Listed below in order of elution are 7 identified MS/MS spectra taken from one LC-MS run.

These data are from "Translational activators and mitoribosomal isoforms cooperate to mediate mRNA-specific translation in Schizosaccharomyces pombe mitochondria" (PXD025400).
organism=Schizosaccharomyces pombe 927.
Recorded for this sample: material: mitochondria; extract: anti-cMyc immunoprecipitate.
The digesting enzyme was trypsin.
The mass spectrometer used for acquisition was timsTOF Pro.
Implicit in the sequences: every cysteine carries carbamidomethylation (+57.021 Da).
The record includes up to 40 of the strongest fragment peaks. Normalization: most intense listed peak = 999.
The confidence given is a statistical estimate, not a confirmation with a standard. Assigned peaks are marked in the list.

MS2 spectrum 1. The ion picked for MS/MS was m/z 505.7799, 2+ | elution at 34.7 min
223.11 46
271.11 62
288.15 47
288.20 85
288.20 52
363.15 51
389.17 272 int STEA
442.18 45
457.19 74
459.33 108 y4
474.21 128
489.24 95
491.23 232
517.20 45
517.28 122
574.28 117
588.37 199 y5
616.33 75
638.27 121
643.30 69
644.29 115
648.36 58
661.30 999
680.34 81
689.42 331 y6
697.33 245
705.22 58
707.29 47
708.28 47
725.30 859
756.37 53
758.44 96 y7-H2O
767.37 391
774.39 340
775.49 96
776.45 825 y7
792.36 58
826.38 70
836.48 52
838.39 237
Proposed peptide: SFSTEALKK
Match confidence: almost certain, 99%
Modifications: none
Calculated mass: 1009.5444 Da
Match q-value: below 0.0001
Organism: Schizosaccharomyces pombe
Observed mass: 1009.545 Da

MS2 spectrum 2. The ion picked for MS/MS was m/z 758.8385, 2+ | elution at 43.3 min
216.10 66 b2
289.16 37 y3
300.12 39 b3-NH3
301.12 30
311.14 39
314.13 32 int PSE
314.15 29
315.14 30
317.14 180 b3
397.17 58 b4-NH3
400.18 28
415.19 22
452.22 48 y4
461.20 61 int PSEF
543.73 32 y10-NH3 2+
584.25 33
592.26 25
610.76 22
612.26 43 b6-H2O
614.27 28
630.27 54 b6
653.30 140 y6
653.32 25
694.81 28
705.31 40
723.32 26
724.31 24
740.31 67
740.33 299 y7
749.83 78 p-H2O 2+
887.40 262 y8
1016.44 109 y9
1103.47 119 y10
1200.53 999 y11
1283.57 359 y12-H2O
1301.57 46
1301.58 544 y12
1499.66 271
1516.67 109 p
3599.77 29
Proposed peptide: SQTPSEFSSNYGGR
Match confidence: almost certain, 99%
Modifications: none
Calculated mass: 1515.6590 Da
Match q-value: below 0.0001
Organism: Schizosaccharomyces pombe
Observed mass: 1515.662 Da

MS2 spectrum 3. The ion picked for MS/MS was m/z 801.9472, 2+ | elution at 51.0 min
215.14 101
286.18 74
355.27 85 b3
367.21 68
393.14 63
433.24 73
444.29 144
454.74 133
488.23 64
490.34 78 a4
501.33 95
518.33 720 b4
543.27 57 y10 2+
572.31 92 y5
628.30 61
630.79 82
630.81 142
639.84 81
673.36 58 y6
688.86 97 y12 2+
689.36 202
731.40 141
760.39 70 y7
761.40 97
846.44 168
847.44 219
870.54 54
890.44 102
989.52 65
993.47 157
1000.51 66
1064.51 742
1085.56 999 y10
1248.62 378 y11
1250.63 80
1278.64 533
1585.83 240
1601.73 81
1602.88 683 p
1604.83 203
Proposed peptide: LIKYPVESTNPSVR
Match confidence: highly likely, 90%
Modifications: none
Calculated mass: 1601.8777 Da
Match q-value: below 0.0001
Organism: Schizosaccharomyces pombe
Observed mass: 1601.880 Da

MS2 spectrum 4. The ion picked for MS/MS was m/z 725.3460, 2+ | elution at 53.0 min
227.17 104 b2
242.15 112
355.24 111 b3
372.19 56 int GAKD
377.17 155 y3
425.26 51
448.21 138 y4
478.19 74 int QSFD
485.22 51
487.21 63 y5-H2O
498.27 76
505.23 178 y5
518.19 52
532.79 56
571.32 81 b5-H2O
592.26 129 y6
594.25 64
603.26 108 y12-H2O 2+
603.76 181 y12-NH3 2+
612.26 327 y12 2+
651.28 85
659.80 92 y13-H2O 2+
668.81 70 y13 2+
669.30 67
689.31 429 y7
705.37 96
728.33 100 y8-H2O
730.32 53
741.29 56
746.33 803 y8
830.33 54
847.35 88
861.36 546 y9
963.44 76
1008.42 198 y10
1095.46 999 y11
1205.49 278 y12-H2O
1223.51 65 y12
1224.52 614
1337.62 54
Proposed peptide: ILQSFDGPSGAKDD
Match confidence: almost certain, 99%
Modifications: none
Calculated mass: 1448.6783 Da
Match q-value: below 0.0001
Organism: Schizosaccharomyces pombe
Observed mass: 1448.677 Da

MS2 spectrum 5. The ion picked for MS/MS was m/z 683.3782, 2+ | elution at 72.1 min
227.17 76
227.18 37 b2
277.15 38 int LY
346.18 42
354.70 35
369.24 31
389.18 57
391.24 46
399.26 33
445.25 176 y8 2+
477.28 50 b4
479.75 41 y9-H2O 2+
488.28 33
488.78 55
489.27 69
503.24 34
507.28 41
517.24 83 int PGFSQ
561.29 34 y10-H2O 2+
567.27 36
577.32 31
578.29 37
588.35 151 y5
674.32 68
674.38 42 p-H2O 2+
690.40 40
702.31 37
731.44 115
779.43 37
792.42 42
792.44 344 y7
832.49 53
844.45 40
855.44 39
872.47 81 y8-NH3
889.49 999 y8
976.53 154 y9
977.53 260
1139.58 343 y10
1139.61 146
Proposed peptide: LLYSPGFSQVVR
Match confidence: highly likely, 90%
Modifications: none
Calculated mass: 1364.7452 Da
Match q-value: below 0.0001
Organism: Schizosaccharomyces pombe
Observed mass: 1364.742 Da

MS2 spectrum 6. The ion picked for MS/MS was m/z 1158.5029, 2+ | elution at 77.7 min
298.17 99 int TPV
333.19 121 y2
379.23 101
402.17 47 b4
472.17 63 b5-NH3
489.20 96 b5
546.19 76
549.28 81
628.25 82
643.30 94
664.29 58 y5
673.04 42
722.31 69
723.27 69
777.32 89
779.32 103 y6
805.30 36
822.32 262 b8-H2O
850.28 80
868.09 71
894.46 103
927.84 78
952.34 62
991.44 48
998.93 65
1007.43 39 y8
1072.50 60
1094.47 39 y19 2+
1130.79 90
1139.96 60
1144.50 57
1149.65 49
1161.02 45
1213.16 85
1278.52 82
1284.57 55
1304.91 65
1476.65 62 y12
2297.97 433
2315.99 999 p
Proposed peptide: QSADSYSTPVCIEVDSEDWK
Match confidence: highly likely, 90%
Modifications: only the fixed ones
Calculated mass: 2314.9900 Da
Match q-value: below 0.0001
Organism: Schizosaccharomyces pombe
Observed mass: 2314.991 Da

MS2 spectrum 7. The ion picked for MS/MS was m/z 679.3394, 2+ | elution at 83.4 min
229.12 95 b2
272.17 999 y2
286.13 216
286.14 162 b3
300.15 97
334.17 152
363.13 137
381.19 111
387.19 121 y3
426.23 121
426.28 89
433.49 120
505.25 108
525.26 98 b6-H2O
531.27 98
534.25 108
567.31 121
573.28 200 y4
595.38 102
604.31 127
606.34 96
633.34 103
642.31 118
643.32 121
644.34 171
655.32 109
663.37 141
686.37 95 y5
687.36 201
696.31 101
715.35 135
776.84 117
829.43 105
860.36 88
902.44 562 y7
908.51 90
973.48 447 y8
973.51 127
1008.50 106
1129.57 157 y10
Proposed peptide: DLGVASELWDPR
Match confidence: almost certain, 99%
Modifications: none
Calculated mass: 1356.6674 Da
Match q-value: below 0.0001
Organism: Schizosaccharomyces pombe
Observed mass: 1356.664 Da